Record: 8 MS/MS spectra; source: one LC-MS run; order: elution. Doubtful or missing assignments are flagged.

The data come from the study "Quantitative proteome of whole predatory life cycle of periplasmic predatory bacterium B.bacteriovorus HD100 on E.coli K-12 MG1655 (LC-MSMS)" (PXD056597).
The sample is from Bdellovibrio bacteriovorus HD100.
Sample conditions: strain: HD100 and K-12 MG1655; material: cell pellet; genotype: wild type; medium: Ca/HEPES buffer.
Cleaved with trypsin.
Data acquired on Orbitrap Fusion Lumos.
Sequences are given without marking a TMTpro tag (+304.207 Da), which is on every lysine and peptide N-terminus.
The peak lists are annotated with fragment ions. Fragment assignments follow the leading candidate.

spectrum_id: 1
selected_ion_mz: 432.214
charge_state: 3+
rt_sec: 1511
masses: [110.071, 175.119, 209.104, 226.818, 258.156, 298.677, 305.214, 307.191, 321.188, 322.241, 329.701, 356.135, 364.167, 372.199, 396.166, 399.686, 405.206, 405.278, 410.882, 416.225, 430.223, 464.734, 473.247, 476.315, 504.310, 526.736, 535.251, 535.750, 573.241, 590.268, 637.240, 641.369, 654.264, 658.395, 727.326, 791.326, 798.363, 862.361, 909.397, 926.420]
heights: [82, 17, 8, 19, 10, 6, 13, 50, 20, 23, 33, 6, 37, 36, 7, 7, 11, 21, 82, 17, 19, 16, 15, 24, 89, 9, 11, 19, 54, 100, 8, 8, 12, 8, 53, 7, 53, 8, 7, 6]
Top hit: no reliable match

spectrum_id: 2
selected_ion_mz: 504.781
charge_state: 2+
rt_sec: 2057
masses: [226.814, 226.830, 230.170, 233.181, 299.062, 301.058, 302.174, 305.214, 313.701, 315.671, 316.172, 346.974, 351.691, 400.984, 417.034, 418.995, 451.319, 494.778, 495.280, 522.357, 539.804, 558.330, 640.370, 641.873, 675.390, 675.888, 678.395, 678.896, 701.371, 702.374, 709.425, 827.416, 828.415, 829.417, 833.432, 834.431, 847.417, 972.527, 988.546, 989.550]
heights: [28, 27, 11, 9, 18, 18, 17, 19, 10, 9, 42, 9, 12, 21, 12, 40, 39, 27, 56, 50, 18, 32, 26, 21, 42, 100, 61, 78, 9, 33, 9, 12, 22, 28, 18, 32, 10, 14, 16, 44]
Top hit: unassigned

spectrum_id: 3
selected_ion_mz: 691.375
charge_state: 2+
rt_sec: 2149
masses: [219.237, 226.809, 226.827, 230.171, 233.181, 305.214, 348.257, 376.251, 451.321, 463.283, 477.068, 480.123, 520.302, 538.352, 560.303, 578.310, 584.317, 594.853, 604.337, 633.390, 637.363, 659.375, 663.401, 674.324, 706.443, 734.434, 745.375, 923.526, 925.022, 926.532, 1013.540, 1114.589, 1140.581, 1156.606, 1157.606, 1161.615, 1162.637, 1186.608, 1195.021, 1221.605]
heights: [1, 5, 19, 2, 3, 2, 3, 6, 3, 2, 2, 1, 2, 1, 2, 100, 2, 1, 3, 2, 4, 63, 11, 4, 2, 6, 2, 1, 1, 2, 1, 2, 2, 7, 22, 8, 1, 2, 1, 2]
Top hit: unknown

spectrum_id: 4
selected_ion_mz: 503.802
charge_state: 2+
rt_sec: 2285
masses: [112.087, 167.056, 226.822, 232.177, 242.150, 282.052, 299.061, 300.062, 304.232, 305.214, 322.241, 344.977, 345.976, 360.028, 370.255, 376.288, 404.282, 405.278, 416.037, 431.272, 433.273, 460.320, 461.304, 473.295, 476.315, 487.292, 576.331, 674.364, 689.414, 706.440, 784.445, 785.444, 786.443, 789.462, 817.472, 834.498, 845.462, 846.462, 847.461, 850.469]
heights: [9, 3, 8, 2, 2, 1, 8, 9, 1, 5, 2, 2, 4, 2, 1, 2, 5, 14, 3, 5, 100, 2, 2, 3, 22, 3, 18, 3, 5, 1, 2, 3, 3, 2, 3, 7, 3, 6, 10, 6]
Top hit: no peptide assigned

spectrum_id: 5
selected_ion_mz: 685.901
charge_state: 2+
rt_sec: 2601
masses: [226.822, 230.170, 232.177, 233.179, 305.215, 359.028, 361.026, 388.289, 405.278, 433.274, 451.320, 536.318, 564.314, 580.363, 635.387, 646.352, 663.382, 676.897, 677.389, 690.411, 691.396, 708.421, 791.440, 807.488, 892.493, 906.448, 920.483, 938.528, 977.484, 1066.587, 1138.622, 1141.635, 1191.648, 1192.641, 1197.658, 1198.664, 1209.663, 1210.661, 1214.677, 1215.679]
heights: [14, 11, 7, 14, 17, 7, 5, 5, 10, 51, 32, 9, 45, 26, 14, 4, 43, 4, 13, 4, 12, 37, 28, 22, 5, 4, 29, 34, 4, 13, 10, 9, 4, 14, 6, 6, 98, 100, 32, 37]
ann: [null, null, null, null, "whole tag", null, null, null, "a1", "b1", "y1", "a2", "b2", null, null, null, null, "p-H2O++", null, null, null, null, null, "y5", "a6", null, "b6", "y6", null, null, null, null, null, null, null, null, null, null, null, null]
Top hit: QMLDAGK
Posterior probability: 45%
Next best: anything else (prob. 55%)

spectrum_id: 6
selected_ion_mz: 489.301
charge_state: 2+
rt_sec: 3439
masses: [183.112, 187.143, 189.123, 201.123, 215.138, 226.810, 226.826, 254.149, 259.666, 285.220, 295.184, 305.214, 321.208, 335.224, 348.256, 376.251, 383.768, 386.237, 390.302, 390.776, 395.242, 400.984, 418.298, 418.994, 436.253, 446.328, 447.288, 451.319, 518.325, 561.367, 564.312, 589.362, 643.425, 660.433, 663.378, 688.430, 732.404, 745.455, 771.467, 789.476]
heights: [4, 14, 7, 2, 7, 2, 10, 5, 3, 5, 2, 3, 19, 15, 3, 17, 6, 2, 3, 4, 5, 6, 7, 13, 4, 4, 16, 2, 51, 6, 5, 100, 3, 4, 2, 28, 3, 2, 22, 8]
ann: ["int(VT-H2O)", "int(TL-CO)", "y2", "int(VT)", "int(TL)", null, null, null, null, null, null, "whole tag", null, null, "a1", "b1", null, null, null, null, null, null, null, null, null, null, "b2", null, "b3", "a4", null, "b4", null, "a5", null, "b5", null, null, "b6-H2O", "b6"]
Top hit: AAAAVTLG
Posterior probability: 85%
Next best: anything else (prob. 15%)
Modified residues: only the fixed ones; Molecular formula: C37[13C]7H77N9[15N]2O13; Explained intensity: 69%

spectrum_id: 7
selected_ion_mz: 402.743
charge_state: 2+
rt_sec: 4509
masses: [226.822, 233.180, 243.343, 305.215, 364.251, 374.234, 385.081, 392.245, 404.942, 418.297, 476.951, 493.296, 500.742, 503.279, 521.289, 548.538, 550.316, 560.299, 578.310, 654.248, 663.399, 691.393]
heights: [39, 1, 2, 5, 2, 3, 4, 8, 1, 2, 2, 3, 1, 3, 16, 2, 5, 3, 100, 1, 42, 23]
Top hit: unknown

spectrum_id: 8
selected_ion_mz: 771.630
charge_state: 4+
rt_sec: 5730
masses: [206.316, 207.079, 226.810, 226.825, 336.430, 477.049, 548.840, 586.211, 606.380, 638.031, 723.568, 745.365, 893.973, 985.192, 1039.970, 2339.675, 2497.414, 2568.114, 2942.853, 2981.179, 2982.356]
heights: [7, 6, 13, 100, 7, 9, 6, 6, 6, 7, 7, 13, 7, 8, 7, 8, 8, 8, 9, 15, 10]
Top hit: none found